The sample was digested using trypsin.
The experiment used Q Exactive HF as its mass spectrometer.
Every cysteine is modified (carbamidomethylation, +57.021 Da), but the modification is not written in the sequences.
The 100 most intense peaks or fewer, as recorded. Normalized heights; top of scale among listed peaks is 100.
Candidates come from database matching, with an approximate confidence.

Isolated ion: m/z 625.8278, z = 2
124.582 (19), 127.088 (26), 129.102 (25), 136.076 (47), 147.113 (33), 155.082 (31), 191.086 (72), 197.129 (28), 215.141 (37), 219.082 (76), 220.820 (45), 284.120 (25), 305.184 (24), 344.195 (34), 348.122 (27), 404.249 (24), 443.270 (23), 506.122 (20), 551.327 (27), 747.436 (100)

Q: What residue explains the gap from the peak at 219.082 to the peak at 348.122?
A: Subtraction gives 129.040, which matches the residue mass of glutamate (E) (129.043).

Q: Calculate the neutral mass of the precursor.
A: 1249.641 Da, obtained as 2 × (m/z − 1.00728).

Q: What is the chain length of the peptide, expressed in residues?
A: Residue count: 12.

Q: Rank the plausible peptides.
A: M[Oxidation]AEGVPVFVSAK
Probability correct: 99%

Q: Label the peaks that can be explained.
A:
m/z 129.10: y1-H2O+
m/z 147.11: y1+
m/z 155.08: b2-CH4SO+
m/z 191.09: a2+
m/z 197.13: internal-VP
m/z 219.08: b2+
m/z 305.18: y3+
m/z 344.20: internal-PVF
m/z 348.12: b3+
m/z 404.25: y4+
m/z 443.27: y9-H2O++
m/z 551.33: y5+
m/z 747.44: y7+

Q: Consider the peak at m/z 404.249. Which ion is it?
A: The peak at m/z 404.249 is the ion y4+, which here means the last 4 residues (VSAK), charge 1+.

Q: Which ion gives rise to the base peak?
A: m/z 747.436 = y7+; the last 7 residues (PVFVSAK), charge 1+.

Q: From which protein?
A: Aminotransferase (aspC, A0A0H2ZNI6, Streptococcus pneumoniae), residues 134 to 145.

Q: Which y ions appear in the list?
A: y1, y3, y4, y5 and y7.